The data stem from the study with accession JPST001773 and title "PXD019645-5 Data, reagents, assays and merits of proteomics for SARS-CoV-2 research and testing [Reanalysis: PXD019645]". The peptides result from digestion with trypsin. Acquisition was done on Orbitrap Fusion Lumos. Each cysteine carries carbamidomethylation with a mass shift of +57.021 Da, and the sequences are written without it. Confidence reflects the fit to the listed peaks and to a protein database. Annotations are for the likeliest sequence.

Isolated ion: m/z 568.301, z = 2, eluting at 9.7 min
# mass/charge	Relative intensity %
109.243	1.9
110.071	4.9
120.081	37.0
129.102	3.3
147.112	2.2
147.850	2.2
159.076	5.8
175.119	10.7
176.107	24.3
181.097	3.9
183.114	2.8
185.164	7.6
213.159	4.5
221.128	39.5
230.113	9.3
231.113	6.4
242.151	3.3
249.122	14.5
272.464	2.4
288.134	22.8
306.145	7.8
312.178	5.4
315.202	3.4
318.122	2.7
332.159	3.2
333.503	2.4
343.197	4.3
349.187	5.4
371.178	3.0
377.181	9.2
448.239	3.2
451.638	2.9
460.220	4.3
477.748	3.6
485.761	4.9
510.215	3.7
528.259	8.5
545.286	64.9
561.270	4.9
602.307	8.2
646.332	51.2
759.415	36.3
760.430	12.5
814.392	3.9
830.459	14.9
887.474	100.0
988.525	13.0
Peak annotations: y1 +R = 175.12, y3 +LC = 448.24, y4 +P = 545.29, y5 +T = 646.33, y6 +L = 759.42, y7 +A = 830.46, y8 +G = 887.47, y9 +T = 988.53, b2 +FT = 249.12, b3 +G = 306.15, b4 +A = 377.18, y2-NH3 = 318.12, y4-NH3 = 528.26, y9-H2O++ = 485.76, b2-H2O = 231.11, b3-H2O = 288.13, a2 = 221.13, a4 = 349.19, int TG = 159.08, int TGA = 230.11, int GAL = 242.15, int TGAL = 343.20, immonium F = 120.08
Likeliest peptide: FTGALTPLCR
Chance of being right: 99%
Molecular formula: C50H82N14O14S
Calculated monoisotopic mass: 1134.5856 Da
Explained intensity: 80%
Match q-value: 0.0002